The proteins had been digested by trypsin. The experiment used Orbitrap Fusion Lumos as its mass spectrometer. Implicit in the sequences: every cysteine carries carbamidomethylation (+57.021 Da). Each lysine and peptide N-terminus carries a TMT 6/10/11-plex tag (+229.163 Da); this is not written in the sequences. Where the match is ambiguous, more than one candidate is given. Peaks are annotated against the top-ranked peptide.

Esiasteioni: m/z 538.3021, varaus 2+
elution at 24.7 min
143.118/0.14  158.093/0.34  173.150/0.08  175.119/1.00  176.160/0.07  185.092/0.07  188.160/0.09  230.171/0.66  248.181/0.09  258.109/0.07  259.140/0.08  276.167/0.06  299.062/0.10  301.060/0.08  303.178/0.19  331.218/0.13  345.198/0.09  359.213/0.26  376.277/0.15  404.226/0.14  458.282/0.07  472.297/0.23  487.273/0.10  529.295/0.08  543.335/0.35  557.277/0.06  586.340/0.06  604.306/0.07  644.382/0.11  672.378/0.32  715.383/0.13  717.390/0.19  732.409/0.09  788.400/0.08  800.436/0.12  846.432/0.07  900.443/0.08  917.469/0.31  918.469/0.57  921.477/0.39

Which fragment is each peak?
158.09 y1-NH3+; 175.12 y1+; 230.17 cleaved tag; 258.11 internal-EQ; 259.14 y2-NH3+; 276.17 y2+; 331.22 a1+; 359.21 b1+; 404.23 y3+; 472.30 b2+; 529.30 p-H2O++; 543.34 b3+; 604.31 y5+; 644.38 a4+; 672.38 b4+; 717.39 y6+; 800.44 b5+

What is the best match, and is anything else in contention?
ELAEQTR
Confidence in the match: 0.98
Other possibilities: nothing close

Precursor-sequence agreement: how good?
The m/z calculates to 538.3009, so the error is +2.2 ppm.

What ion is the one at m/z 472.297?
m/z: 472.297 | Ion: b2+ | Description: the first 2 residues (EL), charge 1+

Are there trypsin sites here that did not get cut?
Count: 0.